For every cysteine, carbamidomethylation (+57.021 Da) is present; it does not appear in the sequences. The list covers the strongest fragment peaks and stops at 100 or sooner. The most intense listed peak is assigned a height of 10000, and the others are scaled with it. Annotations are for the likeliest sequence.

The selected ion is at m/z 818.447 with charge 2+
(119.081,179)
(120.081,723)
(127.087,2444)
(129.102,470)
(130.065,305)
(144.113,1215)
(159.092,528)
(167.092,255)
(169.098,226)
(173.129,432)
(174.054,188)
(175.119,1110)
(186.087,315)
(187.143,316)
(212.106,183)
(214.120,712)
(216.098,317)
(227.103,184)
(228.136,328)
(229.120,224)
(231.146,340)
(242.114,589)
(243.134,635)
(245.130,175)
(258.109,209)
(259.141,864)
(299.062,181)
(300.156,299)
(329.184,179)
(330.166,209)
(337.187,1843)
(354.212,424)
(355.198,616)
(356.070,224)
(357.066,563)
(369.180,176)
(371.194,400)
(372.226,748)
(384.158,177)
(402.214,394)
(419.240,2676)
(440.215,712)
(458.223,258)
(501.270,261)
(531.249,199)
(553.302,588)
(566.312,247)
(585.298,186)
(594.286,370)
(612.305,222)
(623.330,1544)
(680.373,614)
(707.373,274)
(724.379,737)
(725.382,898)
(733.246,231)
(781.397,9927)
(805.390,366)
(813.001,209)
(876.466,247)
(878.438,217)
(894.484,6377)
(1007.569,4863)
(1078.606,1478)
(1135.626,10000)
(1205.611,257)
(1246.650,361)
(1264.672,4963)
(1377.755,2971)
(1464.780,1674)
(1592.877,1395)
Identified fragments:
120.081 Imm-F
144.113 a1
175.119 y1
216.098 internal GTG
231.146 a2
242.114 b2-NH3
243.134 internal LE
245.130 internal FP
258.109 internal EGA
259.141 b2
300.156 internal LEG
329.184 internal LGTG
330.166 internal SLE
354.212 b3-H2O
355.198 b3-NH3
371.194 internal LEGA
372.226 b3
402.214 y3-NH3
419.240 y3
501.270 b4
566.312 y4
612.305 b6-NH3
623.330 y5
680.373 y13-H2O 2+
724.379 y6
725.382 b7-NH3
781.397 y7
876.466 y8-H2O
894.484 y8
1007.569 y9
1078.606 y10
1135.626 y11
1246.650 y12-H2O
1264.672 y12
1377.755 y13
1464.780 y14
Match: K[+43.0058]SLEGALLGTGFPFR [0.85]
Formula: C75H118N20O21
Theoretical neutral mass: 1634.8780 Da
Matched intensity: 79%
Cleavages seen: 13 of 14
From protein: Nus factor SuhB (suhB, Q9HXI4)
Organism: Pseudomonas aeruginosa
Observed mass: 1634.879 Da
Residues whose order the peaks leave open: P13-F14

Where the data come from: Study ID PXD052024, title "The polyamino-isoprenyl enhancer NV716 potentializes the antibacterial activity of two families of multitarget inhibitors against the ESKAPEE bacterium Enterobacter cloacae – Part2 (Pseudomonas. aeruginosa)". The sample derives from Pseudomonas aeruginosa BWHPSA046. Sample details: strain: PAO1; material: total cell lysate; extract: streptavidin enrichment of desthiobiotin-clicked proteins. Protein digestion was performed with trypsin. Run on Q Exactive Plus. The software merged each recognised isotope cluster into one peak at charge 1.